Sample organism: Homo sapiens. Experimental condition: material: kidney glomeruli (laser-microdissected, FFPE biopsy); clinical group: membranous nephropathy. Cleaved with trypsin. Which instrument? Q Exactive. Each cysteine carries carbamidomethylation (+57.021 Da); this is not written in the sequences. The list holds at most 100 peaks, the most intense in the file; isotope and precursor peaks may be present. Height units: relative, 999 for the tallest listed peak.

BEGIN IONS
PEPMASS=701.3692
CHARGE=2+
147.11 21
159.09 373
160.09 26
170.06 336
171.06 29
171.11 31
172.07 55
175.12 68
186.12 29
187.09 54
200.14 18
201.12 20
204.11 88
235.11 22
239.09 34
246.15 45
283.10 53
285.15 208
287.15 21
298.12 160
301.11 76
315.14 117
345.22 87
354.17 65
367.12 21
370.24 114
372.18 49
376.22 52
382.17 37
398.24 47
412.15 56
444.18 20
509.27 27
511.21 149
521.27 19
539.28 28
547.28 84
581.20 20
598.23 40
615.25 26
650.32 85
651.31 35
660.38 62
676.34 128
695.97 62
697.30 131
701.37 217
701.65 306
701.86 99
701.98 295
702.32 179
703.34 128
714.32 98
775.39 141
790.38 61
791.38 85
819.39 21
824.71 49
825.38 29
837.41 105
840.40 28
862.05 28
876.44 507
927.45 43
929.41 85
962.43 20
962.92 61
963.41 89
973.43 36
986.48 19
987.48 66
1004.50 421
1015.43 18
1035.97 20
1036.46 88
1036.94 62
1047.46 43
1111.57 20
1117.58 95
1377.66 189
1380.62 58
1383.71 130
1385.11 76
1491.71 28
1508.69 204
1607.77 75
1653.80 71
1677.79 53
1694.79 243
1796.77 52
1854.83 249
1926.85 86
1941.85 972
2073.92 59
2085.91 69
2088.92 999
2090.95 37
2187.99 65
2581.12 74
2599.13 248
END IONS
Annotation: y8 (876.44), y9 (1004.50), parent^2 (701.37), b3 (285.15), y7 (775.39), a4 (370.24), y10 (1117.58), y3 (345.22), y5 (547.28), y1 (175.12), y9-17 (987.48), y6 (660.38), b4 (398.24), b2 (171.11), b5-17 (509.27), y9-18 (986.48)
Putative peptide: IGNLQTDLSDGLR
Probability: 0.99
Elemental formula: C58H100N18O22
Mass error: -1.5 ppm
Intensity explained: 20%
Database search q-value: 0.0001
Source protein: Filamin-B (FLNB, O75369)
Organism: Homo sapiens